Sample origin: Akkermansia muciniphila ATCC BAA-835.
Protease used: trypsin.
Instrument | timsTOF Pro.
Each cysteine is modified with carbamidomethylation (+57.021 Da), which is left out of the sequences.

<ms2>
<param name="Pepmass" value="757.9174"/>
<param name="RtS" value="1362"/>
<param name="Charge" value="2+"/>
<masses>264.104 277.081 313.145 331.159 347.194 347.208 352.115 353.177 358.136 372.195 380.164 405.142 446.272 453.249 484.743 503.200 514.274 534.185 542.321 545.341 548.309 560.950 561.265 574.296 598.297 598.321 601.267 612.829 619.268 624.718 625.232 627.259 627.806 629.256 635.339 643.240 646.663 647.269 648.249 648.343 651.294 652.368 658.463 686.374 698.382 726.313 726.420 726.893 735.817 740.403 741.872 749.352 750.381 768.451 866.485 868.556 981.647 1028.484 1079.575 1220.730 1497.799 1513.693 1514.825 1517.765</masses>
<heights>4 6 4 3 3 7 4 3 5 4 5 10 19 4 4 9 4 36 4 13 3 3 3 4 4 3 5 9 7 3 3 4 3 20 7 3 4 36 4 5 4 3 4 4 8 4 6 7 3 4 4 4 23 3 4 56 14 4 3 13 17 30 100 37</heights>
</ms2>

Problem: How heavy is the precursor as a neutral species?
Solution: 1513.820 Da, the result of (m/z minus 1.00728) times 2.

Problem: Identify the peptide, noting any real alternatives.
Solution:
1. M[+15.9949]EQELPLLVVATR [confident]

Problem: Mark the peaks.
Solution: 277.081 [b2] | 347.208 [y3] | 405.142 [b3] | 446.272 [y4] | 534.185 [b4] | 545.341 [y5] | 629.256 [b5-H2O] | 647.269 [b5] | 726.313 [b6-H2O] | 868.556 [y8] | 981.647 [y9] | 1220.730 [y11-H2O] | 1514.825 [parent]

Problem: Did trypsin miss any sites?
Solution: None.